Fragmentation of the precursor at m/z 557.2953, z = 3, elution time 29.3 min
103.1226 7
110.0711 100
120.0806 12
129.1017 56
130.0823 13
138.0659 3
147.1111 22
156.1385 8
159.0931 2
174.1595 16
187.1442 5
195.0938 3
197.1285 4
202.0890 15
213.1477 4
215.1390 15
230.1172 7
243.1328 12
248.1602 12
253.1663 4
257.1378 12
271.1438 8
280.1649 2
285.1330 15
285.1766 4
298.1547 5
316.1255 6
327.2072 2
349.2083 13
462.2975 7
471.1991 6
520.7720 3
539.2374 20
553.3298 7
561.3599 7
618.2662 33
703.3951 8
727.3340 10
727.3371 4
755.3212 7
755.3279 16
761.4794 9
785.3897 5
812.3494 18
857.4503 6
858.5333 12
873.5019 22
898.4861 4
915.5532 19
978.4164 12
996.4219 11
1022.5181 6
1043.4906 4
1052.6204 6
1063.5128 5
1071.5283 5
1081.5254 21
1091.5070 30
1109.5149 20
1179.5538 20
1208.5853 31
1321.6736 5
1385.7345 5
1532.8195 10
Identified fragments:
- imm(H), 110.0711
- y1-18, 129.1017
- b5, 618.2662
- b11, 1208.5853
- b10-18, 1091.5070
- y1, 147.1111
- a10, 1081.5254
- b10, 1109.5149
- y9, 915.5532
- b7, 812.3494
- b6, 755.3279
- b2, 285.1330
- int IT, 215.1390
- y3, 349.2083
- imm(F), 120.0806
- b9-18, 978.4164
- y8, 858.5333
- y2, 248.1602
- a2, 257.1378
- b9, 996.4219
- a6, 727.3340
- y14, 1532.8195
- y7, 761.4794
- y5, 561.3599
- y4, 462.2975
- y10, 1052.6204
- b4, 471.1991
- b12, 1321.6736
- y13, 1385.7345
- int IT-28, 187.1442
- int IT-18, 197.1285
What it could be:
* HFEGFHGPSIVITTK - 99%
Mods: none
Chemical formula: C78H116N20O21
Calculated monoisotopic mass: 1668.8624 Da
Precursor mass error: +1.0 ppm
Neutral mass: 1668.864 Da

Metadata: Proteins were subjected to digestion with trypsin.